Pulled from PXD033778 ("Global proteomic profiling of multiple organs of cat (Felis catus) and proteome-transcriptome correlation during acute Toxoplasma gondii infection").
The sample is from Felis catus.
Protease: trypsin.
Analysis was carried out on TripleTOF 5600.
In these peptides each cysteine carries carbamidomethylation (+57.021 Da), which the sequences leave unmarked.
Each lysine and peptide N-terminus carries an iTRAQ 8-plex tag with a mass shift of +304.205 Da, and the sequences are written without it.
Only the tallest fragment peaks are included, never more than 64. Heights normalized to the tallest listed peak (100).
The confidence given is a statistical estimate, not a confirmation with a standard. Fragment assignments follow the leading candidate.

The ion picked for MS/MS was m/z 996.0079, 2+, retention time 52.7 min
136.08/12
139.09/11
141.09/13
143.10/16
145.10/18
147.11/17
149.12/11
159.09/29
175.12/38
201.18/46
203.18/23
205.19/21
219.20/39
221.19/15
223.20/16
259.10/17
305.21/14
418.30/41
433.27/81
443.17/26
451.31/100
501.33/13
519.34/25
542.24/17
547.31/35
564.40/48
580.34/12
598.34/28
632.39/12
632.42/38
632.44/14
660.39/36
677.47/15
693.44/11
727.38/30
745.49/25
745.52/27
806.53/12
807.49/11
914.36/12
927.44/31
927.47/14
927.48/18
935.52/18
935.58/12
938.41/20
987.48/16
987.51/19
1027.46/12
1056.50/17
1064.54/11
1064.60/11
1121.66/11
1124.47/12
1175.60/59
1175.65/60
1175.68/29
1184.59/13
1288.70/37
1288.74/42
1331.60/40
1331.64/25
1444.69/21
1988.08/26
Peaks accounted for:
mz,ion
175.12,y1
598.34,y4
727.38,y5
927.47,y7
1056.50,y8
1331.64,y10
1444.69,y11
433.27,b1
547.31,b2
660.39,b3
935.52,b5
632.39,a3
987.51,prec-NH3++
136.08,imm Y
305.21,cleaved tag
Possible sequences:
1. QNLFQEAEEFLYR (0.99)
PTMs: only the fixed ones; Error: -4.5 ppm; Intensity explained: 25%; Bonds covered: 8 of 12; Species: Felis catus; Neutral mass: 1990.001 Da; Residues the ladder does not order: F4-Q5, A7-E8, F10-Y12